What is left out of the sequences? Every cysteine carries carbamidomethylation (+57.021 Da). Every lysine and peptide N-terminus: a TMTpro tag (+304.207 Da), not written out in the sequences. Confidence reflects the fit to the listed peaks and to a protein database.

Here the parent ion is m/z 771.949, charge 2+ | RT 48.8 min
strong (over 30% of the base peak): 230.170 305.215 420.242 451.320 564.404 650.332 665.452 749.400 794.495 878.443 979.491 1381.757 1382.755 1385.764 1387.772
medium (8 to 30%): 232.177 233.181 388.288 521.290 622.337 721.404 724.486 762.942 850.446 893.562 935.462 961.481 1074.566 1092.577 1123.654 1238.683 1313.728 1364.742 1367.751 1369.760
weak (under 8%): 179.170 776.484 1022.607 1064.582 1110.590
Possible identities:
1. DTEVETLK (very high)
Modifications: only the fixed ones
Matched intensity: 64%
Cleavages seen: 7 of 7
From protein: Protein zwilch homolog (ZWILCH, Q9H900)
Location: 319-326
Precursor neutral mass: 1541.883 Da
Marked peaks: 305.215 intact tag, 420.242 b1, 451.320 y1, 521.290 b2, 564.404 y2, 622.337 a3, 650.332 b3, 665.452 y3, 721.404 a4, 749.400 b4, 762.942 parent-H2O++, 776.484 y4-H2O, 794.495 y4, 850.446 a5, 878.443 b5, 893.562 y5, 961.481 b6-H2O, 979.491 b6, 1022.607 y6, 1064.582 a7, 1074.566 b7-H2O, 1092.577 b7, 1123.654 y7

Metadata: Sample details: organism: Homo sapiens; influenza A virus; strain: A549; material: cells; fraction: F14. Proteolysis: trypsin. Peptides were fragmented with HCD.